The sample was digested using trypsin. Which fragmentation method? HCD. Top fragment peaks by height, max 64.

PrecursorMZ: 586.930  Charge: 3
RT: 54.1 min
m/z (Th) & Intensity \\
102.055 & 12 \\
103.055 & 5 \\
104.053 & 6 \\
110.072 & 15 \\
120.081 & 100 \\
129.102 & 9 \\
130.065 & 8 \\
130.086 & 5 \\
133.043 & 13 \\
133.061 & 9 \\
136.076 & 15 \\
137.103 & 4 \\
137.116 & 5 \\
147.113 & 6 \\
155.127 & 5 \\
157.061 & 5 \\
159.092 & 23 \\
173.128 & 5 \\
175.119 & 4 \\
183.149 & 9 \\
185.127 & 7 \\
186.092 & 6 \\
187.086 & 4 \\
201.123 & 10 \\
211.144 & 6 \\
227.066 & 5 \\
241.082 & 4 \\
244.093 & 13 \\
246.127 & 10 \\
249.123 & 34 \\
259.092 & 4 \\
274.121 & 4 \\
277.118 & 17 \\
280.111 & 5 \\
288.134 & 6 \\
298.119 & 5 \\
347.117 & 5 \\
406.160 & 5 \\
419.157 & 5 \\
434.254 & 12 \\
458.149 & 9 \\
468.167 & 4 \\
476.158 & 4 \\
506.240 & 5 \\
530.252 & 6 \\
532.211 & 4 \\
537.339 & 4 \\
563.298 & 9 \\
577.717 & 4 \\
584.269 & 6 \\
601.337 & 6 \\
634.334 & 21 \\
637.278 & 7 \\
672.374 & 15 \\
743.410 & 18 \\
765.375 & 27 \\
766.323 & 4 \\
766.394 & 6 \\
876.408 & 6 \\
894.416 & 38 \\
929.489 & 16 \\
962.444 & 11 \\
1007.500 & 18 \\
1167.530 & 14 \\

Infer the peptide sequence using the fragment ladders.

The neutral mass is 1757.768 Da for the 3+ precursor at m/z 586.930.

Beginning at water plus a proton (19.018), read the y ions from the C-terminus:
y1 147.113: +128.095 = K
y3 434.254: +287.141 = a gap, perhaps M + R, or T + W
y4 563.298: +129.044 = E
y5 634.334: +71.036 = A
y6 765.375: +131.041 = M
y7 894.416: +129.041 = E
y8 1007.500: +113.084 = L/I
y9 1167.530: +160.030 = C(+57.02)
Delta mass, final y ion to intact peptide (MH+): 591.25 = an unresolved gap

The b-ion series, read from the N-terminus, with a start of 1.007 (one proton):
b2 277.118: +276.111 = a gap, perhaps E + F
b3 406.160: +129.042 = E

Given the precursor mass, the b ion at 406.160 and the y ion at 1167.530 break bonds that are 186.09 apart: W

Sequence with mass gaps: [gap 276.111]EWC[Carbamidomethyl]LEMAE[gap 287.141]K. L = Leu or Ile.

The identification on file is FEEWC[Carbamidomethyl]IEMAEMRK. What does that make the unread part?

276.111 Da is FE, whose residues add up to 276.111.
287.141 Da is MR, whose residues add up to 287.142.
Whole peptide: calculated 1757.758 Da, measured 1757.768.

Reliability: very likely, 90%
Annotated peaks: 147.11 y1, 434.25 y3, 563.30 y4, 634.33 y5, 765.38 y6, 894.42 y7, 1007.50 y8, 1167.53 y9, 584.27 y9^2, 277.12 b2, 406.16 b3, 129.10 y1-H2O, 130.09 y1-NH3, 876.41 y7-H2O, 249.12 a2, 241.08 int(EE-H2O), 246.13 int(C[Carbamidomethyl]I-CO), 259.09 int(EE), 274.12 int(C[Carbamidomethyl]I), 347.12 int(WC[Carbamidomethyl]), 458.15 int(EWC[Carbamidomethyl]-H2O), 476.16 int(EWC[Carbamidomethyl]), 102.06 Imm-E, 104.05 Imm-M, 120.08 Imm-F, 133.04 Imm-C(cam), 159.09 Imm-W